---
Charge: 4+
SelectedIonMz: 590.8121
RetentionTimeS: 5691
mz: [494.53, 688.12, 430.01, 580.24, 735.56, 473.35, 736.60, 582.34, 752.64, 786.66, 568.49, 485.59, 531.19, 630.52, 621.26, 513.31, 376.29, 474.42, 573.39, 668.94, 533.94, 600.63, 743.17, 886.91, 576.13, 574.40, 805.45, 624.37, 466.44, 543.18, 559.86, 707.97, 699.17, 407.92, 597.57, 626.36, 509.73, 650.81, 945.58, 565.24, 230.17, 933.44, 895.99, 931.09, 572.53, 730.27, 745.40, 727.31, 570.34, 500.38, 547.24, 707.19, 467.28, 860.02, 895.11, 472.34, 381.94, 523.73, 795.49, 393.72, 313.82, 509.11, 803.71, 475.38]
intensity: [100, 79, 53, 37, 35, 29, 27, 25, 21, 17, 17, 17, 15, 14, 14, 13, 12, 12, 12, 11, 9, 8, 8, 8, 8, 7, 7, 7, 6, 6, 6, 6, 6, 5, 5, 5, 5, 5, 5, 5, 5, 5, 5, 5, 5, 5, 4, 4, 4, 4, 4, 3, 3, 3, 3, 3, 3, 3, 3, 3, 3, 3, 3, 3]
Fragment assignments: y(1)+ +K(+229.16) = 376.29 | y(2)+ +H = 513.31 | y(3)+ +S = 600.63 | y(4)+ +W = 786.66 | y(10)++ = 707.19 | y(11)++ +G = 735.56 | b(12)++ = 688.12 | b(13)++ +Q = 752.64 | y(3)-H2O+ = 582.34 | b(9)-H2O++ = 494.53 | y(7)++ or b(4)-NH3+ = 573.39
Rank 1: (+229.16)-GTMATTVGGLPC(+57.02)QAWSHK(+229.16)
How sure: 90%
Mods: a TMT 6/10/11-plex tag on the N-terminus, carbamidomethylation on C12 and a TMT 6/10/11-plex tag on K18; Calculated mass: 2359.2183 Da; Share of listed intensity explained: 42%; Bond coverage: 8 of 17; Source protein: Hepatocyte growth factor-like protein (MST1, P26927); Organism: Homo sapiens; Neutral mass: 2359.219 Da; Order not fixed by the main ion series: G1-V7, G9-C12

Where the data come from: The sample was taken from Homo sapiens. Experimental condition: run type: fraction series; material: hiPSC-derived pancreatic endocrine cells and adult pancreatic islets (mixed in TMT pool); extract: basic pH reversed-phase peptide fraction. Proteins were subjected to digestion with trypsin. MS instrument: Orbitrap Fusion | fragmentation: CID. Fragment m/z values are accurate only to about 0.5.